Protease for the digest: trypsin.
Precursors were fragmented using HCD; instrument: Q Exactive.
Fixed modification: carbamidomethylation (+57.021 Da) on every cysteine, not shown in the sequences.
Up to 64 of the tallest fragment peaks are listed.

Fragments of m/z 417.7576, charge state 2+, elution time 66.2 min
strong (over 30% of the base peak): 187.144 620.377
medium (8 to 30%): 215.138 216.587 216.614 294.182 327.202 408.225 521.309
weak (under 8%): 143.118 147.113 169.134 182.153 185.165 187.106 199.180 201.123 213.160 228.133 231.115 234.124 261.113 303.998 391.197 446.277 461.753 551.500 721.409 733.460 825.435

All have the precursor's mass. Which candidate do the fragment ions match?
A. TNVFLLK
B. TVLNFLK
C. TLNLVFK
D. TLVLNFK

(D)
Matching b and y ions: 2 for A, 4 for B, 5 for C and 7 for D.

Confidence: secure, 99%
Marked peaks:
m/z 187.144: a2
m/z 620.377: y5
m/z 521.309: y4
m/z 215.138: b2
m/z 294.182: y2
m/z 408.225: y3
m/z 327.202: internal VLN
m/z 147.113: y1
m/z 213.160: internal LV
m/z 185.165: internal LV-CO
m/z 391.197: y3-NH3
m/z 228.133: internal LN
m/z 733.460: y6